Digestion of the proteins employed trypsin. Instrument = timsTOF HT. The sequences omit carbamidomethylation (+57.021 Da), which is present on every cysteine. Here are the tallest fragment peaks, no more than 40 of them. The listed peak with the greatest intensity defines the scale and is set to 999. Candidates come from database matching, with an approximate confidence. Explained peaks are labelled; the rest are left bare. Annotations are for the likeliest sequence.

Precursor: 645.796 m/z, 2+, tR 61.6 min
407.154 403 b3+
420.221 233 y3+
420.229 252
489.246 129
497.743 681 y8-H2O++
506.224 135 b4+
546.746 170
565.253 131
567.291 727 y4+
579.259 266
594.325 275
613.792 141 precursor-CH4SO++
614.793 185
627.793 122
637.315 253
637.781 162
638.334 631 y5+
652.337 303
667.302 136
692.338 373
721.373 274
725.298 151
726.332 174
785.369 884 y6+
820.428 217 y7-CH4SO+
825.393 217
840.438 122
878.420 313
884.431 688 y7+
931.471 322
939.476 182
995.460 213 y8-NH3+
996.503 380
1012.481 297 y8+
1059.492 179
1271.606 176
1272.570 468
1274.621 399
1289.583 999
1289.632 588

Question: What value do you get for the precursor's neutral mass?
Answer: The value is 1289.577 Da, the product of (m/z − 1.00728) and 2.

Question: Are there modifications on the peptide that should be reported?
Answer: Yes, record oxidation on M5.

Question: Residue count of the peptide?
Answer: A total of 10 residues.

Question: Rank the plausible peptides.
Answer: YDQVM[Oxidation]AFSWK
How sure: firm, 99%

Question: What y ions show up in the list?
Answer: y3, y4, y5, y6, y7 and y8.

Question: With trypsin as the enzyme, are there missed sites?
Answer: Zero.

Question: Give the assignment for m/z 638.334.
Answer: Ion: y5+. m/z: 638.334. Corresponds to the last 5 residues (AFSWK), charge 1+.

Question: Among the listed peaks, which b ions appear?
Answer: b3 and b4.